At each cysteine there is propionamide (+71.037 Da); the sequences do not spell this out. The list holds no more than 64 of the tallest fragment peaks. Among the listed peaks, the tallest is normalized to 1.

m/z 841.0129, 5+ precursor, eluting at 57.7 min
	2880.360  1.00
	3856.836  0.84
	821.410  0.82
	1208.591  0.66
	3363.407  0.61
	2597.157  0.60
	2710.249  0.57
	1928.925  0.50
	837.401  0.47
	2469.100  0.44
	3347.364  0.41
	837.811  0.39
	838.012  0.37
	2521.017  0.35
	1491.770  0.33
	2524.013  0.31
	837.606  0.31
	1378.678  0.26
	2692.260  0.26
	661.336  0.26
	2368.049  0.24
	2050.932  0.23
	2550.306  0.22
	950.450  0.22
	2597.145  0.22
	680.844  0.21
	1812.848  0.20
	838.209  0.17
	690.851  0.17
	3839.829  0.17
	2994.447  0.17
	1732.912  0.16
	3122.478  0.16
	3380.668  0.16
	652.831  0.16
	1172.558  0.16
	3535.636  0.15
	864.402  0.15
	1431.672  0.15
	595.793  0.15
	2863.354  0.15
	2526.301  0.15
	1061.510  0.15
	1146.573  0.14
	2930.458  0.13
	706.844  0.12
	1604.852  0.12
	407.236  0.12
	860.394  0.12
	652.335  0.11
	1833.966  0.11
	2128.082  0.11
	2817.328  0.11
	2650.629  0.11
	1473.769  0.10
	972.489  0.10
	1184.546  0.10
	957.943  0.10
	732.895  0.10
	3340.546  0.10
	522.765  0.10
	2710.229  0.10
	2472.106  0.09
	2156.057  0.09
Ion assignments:
b26 2880.360
y34 3856.836
y7 821.410
b11 1208.591
y22 2597.157
y23 2710.249
y34(2+) 1928.925
prec-H2O(5+) 837.401
y21 2469.100
prec-NH3(5+) 13C 837.811
prec-NH3(5+) 13C2 838.012
b14 1491.770
prec-NH3(5+) 837.606
b13 1378.678
y23-H2O 2692.260
b12(2+) 661.336
y20 2368.049
y17 2050.932
y8 950.450
b13-H2O(2+) 680.844
y15 1812.848
prec-NH3(5+) 13C3 838.209
y34-NH3 3839.829
b16 1732.912
y27 3122.478
b30 3380.668
b12-NH3(2+) 652.831
y12-H2O 1431.672
b11-H2O(2+) 595.793
b26-NH3 2863.354
b10-H2O 1061.510
b15 1604.852
y3 407.236
b12-H2O(2+) 652.335
b17 1833.966
b14-H2O 1473.769
y20(2+) 1184.546
Leading candidate: ESKPPKPADEEIGIIQTSTEHTFSEQKDQEPTTDM(ox)LK
Confidence: 90%
Next best: none found
Mods: oxidation on M35 | Elemental formula: C179H286N46O68S | Calculated monoisotopic mass: 4200.0056 Da | Species: Homo sapiens | Residues whose order the peaks leave open: E1-K3, P4-E10, S18-E20, H21-T22, F23-Q26, K27-Q29, P31-D34, M35-K37

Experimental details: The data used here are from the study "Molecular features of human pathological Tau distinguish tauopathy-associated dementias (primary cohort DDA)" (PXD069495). The sample comes from Homo sapiens. Recorded for this sample: material: cerebral cortex; clinical group: chronic traumatic encephalopathy; extract: sarkosyl-insoluble fraction. Protease for the digest: trypsin. Instrument = timsTOF Pro.